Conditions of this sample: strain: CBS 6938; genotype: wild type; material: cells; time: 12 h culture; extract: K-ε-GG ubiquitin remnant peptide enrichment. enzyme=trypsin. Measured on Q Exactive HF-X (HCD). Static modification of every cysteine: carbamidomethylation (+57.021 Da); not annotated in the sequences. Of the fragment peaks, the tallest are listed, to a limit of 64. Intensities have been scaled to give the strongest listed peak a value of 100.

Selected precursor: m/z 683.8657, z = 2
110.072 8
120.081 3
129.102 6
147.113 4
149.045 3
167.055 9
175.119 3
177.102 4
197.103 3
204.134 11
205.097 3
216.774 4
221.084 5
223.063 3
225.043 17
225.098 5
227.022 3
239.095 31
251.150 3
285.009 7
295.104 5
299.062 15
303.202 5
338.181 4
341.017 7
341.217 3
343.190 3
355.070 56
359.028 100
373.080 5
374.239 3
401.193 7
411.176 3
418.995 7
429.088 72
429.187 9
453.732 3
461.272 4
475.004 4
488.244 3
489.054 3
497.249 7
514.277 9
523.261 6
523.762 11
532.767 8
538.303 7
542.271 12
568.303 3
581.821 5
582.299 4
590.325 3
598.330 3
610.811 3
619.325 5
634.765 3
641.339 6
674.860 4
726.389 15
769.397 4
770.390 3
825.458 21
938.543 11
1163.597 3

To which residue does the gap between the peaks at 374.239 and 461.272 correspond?
With a residue mass of 87.032, serine (S) matches the gap of 87.033.

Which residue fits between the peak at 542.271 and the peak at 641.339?
The interval measures 99.068 and matches valine (V), residue mass 99.068.

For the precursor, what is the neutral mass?
Using (m/z − 1.00728) × 2, the mass is 1365.717 Da.

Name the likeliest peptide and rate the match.
GFSHLVGAHSAVGK
Estimated confidence: 99%

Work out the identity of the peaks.
imm. H (110.072); imm. F (120.081); y1-H2O (129.102); y1 (147.113); a2 (177.102); y2 (204.134); b2 (205.097); y3 (303.202); int SHL (338.181); int LVGA (341.217); y4 (374.239); a4 (401.193); b4-H2O (411.176); b4 (429.187); b9^2+ (453.732); y5 (461.272); b10-H2O^2+ (488.244); b10^2+ (497.249); a5 (514.277); b11-H2O^2+ (523.762); b11^2+ (532.767); y11^2+ (538.303); b5 (542.271); y12^2+ (581.821); b12^2+ (582.299); y6 (598.330); b13^2+ (610.811); b6 (641.339); prec-H2O^2+ (674.860); y8 (726.389); b8 (769.397); y9 (825.458); y10 (938.543); b12 (1163.597)

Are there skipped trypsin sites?
No site was missed.